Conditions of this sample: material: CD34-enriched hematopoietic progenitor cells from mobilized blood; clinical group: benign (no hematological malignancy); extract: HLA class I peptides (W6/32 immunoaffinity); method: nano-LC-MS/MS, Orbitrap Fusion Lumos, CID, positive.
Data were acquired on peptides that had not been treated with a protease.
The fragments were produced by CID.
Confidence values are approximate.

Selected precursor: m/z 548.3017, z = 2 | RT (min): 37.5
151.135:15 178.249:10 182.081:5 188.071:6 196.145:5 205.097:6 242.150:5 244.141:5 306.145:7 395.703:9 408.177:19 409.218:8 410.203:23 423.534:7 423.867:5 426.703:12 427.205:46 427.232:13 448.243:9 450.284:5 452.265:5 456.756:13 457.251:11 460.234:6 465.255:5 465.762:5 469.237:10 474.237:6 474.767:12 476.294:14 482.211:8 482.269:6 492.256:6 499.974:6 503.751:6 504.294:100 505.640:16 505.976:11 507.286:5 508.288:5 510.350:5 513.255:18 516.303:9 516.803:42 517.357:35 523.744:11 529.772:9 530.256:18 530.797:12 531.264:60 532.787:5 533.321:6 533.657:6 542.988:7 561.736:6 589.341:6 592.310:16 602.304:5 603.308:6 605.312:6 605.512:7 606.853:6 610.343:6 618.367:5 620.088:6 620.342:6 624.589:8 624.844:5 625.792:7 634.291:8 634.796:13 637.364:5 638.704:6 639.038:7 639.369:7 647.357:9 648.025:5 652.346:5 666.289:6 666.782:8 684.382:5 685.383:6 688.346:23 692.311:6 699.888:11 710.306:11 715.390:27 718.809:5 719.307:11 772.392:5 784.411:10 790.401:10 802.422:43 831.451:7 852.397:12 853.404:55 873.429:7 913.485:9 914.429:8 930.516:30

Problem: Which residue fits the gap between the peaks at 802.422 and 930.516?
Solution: With a residue mass of 128.095, lysine (K) matches the gap of 128.094.

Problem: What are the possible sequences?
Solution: SRLFPNSKF (prob. 0.99)

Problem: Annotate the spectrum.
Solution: 244.141 b2, 427.232 internal PNSK, 456.756 b8-H2O²⁺, 457.251 b8-NH3²⁺, 465.762 b8²⁺, 504.294 b4, 592.310 y5, 715.390 b6, 784.411 b7-H2O, 802.422 b7, 913.485 b8-NH3, 930.516 b8

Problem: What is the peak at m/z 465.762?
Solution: m/z 465.762 = b8²⁺; the first 8 residues (SRLFPNSK), charge 2+.